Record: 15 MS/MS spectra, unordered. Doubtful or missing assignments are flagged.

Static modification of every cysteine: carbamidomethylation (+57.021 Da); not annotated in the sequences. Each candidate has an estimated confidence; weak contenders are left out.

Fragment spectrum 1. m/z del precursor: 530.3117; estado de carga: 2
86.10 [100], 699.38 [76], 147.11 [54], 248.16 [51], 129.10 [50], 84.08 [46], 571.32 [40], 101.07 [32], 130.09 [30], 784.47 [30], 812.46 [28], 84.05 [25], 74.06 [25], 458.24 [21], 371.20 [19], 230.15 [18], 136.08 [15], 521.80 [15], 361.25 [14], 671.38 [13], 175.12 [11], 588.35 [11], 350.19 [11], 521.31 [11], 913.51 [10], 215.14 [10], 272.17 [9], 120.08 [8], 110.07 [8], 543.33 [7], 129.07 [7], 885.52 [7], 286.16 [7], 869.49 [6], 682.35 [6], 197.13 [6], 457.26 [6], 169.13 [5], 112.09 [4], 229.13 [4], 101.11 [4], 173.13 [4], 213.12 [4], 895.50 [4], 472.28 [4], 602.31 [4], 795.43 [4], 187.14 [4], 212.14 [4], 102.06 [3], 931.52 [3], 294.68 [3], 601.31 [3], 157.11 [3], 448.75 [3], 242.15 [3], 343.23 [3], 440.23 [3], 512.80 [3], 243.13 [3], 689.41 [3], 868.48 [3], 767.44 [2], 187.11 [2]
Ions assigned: nothing assigned
Rank 1: unknown
Measured neutral mass: 1058.609 Da

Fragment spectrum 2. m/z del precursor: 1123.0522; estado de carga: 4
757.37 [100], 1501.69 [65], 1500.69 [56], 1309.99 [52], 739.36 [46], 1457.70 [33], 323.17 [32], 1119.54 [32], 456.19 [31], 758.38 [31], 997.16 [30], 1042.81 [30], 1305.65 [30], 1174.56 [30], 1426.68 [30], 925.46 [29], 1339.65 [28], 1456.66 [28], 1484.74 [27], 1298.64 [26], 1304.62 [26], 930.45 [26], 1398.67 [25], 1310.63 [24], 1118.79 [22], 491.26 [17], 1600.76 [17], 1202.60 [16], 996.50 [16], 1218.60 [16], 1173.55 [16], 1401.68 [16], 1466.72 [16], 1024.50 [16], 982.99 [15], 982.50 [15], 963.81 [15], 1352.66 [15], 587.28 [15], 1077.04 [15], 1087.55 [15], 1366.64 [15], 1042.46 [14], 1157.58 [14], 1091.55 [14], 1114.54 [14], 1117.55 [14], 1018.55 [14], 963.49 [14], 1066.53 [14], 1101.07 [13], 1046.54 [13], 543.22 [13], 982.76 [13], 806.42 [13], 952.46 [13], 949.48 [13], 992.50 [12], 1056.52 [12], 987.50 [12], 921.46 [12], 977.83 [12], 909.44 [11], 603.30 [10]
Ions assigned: nothing assigned
Rank 1: unassigned
Measured neutral mass: 4488.180 Da

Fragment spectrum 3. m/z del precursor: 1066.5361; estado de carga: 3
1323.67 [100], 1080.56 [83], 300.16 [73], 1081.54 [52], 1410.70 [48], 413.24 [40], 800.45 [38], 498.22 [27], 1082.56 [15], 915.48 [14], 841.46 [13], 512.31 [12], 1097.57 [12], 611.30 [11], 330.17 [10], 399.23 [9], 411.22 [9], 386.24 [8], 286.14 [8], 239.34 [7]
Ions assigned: nothing assigned
Rank 1: no reliable match
Measured neutral mass: 3196.586 Da

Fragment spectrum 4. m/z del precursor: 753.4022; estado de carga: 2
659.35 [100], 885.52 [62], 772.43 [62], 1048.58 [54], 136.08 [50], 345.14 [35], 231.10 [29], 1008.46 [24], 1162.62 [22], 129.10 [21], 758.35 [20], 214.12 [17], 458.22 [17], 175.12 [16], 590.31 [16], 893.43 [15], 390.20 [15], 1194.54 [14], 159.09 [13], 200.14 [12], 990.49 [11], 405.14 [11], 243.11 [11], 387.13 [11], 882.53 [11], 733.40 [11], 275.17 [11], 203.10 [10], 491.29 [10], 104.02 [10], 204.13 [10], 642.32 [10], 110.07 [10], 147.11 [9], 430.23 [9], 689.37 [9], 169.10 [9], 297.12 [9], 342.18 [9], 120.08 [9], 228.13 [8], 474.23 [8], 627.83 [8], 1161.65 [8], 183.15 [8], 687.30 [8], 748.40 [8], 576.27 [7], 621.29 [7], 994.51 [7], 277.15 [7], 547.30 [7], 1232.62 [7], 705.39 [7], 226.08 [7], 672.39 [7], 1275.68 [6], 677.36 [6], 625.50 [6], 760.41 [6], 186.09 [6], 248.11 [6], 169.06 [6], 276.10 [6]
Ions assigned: nothing assigned
Rank 1: unassigned
Measured neutral mass: 1504.790 Da

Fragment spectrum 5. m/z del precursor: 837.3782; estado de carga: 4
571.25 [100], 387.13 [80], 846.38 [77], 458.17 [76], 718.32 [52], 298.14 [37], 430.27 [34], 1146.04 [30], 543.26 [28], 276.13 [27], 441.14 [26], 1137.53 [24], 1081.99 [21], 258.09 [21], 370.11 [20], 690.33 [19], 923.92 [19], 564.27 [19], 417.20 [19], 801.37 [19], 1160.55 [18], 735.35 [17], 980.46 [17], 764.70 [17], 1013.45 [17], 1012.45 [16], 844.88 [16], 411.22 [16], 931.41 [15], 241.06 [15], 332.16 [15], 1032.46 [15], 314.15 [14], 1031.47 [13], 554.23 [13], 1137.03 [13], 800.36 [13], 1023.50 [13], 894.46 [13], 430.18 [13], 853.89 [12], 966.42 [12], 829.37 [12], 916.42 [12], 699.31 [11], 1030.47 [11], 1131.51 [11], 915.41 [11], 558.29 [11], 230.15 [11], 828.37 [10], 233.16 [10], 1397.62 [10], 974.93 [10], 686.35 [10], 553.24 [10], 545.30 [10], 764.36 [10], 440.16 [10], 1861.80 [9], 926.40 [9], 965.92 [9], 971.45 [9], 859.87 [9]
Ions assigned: nothing assigned
Rank 1: not identified
Measured neutral mass: 3345.484 Da

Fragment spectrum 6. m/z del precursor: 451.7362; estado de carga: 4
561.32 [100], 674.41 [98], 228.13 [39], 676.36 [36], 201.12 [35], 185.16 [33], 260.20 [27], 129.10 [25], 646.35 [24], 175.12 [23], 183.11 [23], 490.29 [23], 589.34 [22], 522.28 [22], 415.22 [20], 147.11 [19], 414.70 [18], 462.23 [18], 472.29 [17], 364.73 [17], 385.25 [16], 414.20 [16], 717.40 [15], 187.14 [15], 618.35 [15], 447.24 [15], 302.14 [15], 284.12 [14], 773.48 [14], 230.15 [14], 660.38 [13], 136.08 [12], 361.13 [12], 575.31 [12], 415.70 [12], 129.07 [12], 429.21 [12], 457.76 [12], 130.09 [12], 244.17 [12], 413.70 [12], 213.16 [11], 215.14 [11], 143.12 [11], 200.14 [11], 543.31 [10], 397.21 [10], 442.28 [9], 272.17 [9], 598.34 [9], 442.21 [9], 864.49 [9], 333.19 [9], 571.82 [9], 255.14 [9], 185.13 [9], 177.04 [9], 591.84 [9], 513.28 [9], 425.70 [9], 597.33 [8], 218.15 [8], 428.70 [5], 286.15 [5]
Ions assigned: nothing assigned
Rank 1: unidentified
Measured neutral mass: 1802.916 Da

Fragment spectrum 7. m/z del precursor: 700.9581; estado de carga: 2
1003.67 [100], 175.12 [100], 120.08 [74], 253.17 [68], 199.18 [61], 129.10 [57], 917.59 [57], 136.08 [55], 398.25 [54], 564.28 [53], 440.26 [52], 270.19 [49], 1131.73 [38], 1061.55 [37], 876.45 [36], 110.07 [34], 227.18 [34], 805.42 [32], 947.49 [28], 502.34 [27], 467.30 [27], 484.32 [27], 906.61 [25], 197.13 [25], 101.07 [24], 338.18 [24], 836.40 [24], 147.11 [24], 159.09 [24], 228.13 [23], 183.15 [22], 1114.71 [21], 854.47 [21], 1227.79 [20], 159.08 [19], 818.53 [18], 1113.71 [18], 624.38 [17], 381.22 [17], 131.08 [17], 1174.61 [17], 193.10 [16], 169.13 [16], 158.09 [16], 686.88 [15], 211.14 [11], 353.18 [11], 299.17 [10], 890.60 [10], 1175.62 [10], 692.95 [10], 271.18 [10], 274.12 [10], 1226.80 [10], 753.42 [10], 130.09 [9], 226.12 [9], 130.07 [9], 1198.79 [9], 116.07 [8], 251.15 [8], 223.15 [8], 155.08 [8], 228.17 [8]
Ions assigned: nothing assigned
Rank 1: unknown
Measured neutral mass: 1399.902 Da

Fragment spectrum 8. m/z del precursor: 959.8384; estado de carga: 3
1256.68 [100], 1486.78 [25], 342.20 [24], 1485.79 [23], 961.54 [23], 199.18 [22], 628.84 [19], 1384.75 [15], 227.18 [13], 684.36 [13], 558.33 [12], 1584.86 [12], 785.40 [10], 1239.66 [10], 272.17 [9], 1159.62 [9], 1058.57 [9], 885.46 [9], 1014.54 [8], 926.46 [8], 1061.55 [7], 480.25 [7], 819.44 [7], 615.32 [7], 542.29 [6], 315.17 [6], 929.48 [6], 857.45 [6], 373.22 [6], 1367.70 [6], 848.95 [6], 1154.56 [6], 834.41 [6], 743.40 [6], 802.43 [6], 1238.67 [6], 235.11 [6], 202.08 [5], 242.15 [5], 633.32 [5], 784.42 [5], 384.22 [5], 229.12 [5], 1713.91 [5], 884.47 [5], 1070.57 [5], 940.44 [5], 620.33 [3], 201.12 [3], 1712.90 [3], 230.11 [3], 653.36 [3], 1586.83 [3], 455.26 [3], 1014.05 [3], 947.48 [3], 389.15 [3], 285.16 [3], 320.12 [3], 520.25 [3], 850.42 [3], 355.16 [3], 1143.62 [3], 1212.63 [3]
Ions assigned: nothing assigned
Rank 1: unidentified
Measured neutral mass: 2876.493 Da

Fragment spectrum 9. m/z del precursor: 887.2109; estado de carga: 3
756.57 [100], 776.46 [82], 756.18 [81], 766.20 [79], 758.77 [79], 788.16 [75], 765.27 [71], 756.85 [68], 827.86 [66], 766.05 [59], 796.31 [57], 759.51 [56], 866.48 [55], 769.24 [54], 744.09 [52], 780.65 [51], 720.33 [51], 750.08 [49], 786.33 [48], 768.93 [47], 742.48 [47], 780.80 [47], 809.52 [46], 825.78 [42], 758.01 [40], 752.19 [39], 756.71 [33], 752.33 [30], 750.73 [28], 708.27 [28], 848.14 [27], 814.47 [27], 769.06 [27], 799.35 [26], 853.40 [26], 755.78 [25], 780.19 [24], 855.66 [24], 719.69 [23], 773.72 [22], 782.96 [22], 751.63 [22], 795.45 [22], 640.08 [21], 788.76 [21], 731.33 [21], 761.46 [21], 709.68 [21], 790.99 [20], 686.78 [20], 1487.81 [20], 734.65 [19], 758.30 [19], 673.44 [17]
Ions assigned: nothing assigned
Rank 1: unidentified
Measured neutral mass: 2658.611 Da

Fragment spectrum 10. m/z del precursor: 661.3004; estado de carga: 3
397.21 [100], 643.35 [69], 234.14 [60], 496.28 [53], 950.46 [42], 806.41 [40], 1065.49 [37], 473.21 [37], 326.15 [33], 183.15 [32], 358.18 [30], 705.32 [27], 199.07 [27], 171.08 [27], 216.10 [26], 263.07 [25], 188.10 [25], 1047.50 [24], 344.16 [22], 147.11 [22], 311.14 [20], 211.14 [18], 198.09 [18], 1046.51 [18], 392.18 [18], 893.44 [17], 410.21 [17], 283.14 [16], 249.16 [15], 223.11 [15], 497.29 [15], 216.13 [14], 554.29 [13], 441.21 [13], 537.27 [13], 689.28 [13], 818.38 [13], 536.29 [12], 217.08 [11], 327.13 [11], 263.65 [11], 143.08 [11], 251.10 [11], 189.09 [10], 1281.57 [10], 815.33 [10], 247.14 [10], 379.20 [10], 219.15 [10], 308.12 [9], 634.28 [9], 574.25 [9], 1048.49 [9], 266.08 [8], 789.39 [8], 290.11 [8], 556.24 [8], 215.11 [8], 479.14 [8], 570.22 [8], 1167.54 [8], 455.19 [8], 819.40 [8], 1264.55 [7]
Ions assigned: nothing assigned
Rank 1: no confident match
Measured neutral mass: 1980.879 Da

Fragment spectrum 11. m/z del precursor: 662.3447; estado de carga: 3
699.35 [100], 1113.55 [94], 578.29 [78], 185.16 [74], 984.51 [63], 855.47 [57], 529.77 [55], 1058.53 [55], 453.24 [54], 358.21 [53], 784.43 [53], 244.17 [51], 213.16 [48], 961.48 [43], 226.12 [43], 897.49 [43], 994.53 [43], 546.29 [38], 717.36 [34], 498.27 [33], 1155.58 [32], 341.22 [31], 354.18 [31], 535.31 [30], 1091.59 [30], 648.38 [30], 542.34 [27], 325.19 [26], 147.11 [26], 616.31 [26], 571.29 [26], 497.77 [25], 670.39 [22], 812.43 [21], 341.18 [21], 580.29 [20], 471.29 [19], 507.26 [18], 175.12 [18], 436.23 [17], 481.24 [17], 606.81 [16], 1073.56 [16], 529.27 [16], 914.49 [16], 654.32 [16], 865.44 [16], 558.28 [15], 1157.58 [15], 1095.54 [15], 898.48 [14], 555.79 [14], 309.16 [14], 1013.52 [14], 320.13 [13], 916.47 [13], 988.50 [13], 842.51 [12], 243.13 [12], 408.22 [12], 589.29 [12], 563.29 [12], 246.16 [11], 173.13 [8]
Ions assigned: nothing assigned
Rank 1: no confident match
Measured neutral mass: 1984.012 Da

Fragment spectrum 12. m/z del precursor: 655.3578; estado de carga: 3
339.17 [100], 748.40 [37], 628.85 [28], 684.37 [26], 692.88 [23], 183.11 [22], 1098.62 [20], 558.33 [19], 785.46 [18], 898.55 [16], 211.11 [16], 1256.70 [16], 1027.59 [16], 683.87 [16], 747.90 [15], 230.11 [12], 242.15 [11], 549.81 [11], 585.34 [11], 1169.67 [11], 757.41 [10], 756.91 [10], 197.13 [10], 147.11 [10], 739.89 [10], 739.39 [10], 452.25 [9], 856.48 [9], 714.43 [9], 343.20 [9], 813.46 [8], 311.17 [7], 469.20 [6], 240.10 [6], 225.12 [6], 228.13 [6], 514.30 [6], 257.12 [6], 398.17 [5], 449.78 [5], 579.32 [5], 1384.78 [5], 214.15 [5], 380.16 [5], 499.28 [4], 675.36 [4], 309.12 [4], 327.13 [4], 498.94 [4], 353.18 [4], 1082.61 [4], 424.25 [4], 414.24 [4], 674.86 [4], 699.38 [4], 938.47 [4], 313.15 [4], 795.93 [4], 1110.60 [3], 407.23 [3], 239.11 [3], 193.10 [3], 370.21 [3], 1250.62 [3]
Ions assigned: nothing assigned
Rank 1: unassigned
Measured neutral mass: 1963.052 Da

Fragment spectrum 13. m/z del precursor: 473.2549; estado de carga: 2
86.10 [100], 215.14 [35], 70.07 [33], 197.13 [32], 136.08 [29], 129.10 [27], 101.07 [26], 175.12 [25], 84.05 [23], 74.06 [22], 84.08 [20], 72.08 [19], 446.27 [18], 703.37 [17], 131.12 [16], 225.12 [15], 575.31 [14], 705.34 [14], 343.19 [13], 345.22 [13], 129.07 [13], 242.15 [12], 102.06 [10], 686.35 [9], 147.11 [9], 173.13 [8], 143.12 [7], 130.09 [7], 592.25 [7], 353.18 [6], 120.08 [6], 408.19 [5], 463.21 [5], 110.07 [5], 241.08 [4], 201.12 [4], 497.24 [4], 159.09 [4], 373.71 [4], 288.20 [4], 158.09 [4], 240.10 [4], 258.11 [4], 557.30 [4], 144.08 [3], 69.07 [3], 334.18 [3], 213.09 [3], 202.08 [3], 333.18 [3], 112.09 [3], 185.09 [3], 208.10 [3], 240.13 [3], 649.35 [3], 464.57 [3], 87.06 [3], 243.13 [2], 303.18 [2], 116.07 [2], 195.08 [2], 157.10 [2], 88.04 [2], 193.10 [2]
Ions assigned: nothing assigned
Rank 1: unidentified
Measured neutral mass: 944.495 Da

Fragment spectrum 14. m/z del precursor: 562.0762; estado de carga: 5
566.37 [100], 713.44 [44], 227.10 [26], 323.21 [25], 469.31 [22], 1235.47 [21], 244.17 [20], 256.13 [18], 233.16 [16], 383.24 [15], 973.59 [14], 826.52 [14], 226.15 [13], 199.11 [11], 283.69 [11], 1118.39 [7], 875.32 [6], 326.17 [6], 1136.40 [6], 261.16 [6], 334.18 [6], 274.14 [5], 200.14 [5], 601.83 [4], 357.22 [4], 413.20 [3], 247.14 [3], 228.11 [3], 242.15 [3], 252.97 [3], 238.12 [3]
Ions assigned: nothing assigned
Rank 1: unassigned
Measured neutral mass: 2805.345 Da

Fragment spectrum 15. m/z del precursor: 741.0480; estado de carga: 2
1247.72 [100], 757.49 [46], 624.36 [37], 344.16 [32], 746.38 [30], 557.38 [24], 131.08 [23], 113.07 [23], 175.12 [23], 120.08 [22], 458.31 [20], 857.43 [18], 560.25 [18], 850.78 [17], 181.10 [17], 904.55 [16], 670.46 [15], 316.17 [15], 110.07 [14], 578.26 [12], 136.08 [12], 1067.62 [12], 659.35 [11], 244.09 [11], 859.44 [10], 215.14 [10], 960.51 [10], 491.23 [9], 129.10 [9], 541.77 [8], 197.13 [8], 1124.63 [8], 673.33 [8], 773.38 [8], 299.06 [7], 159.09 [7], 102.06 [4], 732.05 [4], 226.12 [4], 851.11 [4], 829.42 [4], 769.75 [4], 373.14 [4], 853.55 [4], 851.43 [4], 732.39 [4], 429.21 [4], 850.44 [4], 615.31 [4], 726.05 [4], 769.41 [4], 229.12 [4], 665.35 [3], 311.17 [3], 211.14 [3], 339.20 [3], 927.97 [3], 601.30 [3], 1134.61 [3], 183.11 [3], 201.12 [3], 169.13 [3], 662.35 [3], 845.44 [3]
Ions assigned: nothing assigned
Rank 1: no reliable match
Measured neutral mass: 1480.081 Da

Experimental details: Taxonomy: Homo sapiens. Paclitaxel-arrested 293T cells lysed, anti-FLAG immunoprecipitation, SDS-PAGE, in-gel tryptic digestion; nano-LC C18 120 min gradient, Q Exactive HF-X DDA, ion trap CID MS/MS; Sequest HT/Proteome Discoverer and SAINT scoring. Conditions of this sample: strain: HEK293T; material: cells; treatment: paclitaxel (mitotic arrest); time: mitosis; medium: DMEM with 10% fetal bovine serum; extract: anti-FLAG immunoprecipitation, in-gel digest. The digestion used trypsin. Ion dissociation was performed by HCD.